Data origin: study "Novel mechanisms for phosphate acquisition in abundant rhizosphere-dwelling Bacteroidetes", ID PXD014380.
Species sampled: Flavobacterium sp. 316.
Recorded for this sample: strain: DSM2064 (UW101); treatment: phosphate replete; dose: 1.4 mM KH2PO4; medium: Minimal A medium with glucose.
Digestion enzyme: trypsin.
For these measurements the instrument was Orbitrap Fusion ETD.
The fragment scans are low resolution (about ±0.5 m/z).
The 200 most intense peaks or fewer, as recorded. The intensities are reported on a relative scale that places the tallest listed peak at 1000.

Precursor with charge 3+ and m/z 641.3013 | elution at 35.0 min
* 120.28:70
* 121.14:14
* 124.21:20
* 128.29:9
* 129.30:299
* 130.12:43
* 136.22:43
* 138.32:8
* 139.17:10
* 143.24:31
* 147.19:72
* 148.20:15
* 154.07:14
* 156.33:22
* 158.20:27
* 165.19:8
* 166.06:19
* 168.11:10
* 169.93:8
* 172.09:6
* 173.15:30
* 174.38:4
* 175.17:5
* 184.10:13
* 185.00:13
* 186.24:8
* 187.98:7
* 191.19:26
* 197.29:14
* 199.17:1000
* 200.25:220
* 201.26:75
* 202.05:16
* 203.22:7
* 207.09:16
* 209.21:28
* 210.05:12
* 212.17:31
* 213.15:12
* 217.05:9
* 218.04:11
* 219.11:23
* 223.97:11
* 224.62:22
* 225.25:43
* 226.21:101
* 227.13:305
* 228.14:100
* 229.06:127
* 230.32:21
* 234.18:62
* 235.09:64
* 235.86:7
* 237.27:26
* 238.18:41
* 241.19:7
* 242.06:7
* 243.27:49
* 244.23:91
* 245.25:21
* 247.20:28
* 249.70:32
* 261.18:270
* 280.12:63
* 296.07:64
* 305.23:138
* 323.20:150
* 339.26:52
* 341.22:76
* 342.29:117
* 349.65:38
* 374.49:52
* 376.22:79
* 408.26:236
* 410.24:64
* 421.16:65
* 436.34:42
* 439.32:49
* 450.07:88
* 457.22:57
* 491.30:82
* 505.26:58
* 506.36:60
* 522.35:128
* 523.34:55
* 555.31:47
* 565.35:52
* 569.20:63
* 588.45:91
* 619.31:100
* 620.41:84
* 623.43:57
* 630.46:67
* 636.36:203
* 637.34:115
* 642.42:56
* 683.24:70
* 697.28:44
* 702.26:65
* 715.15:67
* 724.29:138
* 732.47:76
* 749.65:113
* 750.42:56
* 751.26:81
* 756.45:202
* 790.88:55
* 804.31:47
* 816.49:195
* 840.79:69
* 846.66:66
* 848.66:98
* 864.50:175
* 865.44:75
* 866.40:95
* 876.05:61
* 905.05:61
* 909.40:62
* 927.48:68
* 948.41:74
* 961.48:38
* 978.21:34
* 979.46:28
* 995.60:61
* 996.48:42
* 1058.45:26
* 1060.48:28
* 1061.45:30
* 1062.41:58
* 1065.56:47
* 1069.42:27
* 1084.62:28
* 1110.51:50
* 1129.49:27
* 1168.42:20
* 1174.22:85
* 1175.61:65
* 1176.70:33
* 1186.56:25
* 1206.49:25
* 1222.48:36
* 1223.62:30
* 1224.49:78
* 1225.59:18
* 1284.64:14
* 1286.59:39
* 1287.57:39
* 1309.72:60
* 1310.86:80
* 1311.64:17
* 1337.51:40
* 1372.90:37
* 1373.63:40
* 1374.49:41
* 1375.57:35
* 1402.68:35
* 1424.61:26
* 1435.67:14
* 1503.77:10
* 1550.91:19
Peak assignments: 147.19 y1+ +K | 261.18 y2+ +N | 408.26 y3+ +F | 522.35 y4+ +N | 864.50 y7+ +DIN | 995.60 y8+ +M | 1373.63 y12+ | 848.66 y15++ +ANH | 905.05 y16++ +I | 227.13 b2+ +II | 927.48 b9+ | 1058.45 b10+ +M | 244.23 y2-NH3+ | 505.26 y4-NH3+ | 209.21 b2-H2O+ | 199.17 a2+ | 619.31 y5-NH3+ or b6-NH3+ | 636.36 y5+ or b6+ | 523.34 y4+ isotope | 865.44 y7+ isotope | 996.48 y8+ isotope | 1374.49 y12+ isotope
Best match: IIANHSGM[+15.9949]SMDINNFNK
Estimated probability: 0.98
Modified residues: oxidation on M8
Elemental formula: C80H128N24O27S2
Share of listed intensity explained: 32%
Backbone bonds with an ion: 9 of 16
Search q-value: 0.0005
Observed mass: 1920.882 Da
Order not fixed by the main ion series: A3-H5, S6-S9, D11-N13